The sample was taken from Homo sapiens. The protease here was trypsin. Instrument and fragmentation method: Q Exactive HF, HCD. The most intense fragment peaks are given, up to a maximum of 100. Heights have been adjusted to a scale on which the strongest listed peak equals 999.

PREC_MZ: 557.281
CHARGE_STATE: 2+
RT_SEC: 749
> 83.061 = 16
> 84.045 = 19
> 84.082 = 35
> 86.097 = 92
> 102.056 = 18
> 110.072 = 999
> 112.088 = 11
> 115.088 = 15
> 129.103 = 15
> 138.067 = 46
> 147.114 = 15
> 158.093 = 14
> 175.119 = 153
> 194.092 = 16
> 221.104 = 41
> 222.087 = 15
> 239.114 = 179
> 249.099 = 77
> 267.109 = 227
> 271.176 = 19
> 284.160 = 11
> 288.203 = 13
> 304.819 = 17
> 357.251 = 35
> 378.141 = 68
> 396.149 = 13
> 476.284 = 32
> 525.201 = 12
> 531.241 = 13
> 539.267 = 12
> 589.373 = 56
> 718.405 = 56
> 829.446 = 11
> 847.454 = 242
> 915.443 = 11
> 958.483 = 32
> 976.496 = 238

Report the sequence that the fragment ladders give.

The 2+ precursor at m/z 557.281 corresponds to a neutral mass of 1112.547 Da.

y ladder, read from the C-terminal end, beginning with water plus a proton (19.018):
y1 175.119: +156.101 = R
y2 288.203: +113.084 = L/I
y4 476.284: +188.081 = a gap that could be G + M, or S + T
y5 589.373: +113.089 = L/I
y6 718.405: +129.032 = E
y7 847.454: +129.049 = E
y8 976.496: +129.042 = E
Remainder from the last y ion to MH+: 137.06 = H

Series: b; read from: N-terminus; start: a proton (1.007):
b2 267.109: +266.102 = a gap that could be E + H
b3 396.149: +129.040 = E
b4 525.201: +129.052 = E

Sequence with mass gaps: HEEEL{188.081}LR. L = Leu or Ile.

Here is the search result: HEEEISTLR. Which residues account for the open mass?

Gap 188.081 -> ST (188.080)
Peptide mass: 1112.546 Da (calculated).

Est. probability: 99%
Fragment matches: imm. H at 110.072 | y7 at 847.454 | y8 at 976.496 | b2 at 267.109 | a2 at 239.114 | y1 at 175.119 | imm. L/I at 86.097 | b2-H2O at 249.099 | b3-H2O at 378.141 | y5 at 589.373 | y6 at 718.405 | y8-H2O at 958.483 | y4 at 476.284 | y2-NH3 at 271.176 | imm. E-H2O at 84.045 | imm. E at 102.056 | y1-NH3 at 158.093 | y2 at 288.203 | b3 at 396.149 | b4 at 525.201 | y7-H2O at 829.446 | imm. R-NH3 at 112.088